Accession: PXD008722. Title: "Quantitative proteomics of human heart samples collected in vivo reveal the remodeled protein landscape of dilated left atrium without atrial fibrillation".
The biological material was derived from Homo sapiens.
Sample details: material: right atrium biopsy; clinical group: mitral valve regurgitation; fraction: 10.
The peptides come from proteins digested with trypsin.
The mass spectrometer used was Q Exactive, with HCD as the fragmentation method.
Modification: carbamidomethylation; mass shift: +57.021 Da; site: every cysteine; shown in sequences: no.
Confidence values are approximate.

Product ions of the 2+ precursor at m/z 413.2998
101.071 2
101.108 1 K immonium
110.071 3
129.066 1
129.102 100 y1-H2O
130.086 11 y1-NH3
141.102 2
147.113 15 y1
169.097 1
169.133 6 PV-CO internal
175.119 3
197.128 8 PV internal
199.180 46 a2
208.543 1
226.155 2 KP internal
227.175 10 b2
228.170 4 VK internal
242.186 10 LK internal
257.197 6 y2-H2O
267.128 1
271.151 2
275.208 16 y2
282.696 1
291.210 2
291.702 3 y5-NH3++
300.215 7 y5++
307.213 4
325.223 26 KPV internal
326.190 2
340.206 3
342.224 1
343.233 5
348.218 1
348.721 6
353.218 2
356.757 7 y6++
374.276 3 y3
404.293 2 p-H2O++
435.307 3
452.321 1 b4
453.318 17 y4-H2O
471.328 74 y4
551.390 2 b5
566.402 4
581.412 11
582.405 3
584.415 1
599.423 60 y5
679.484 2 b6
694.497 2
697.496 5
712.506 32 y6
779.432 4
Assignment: ILKPVKK (secure)
Modifications: none; Elemental formula: C40H76N10O8; Error: +0.3 ppm; Share of listed intensity explained: 86%; Bond coverage: 6 of 6; Neutral mass: 824.585 Da; Order taken from the database: none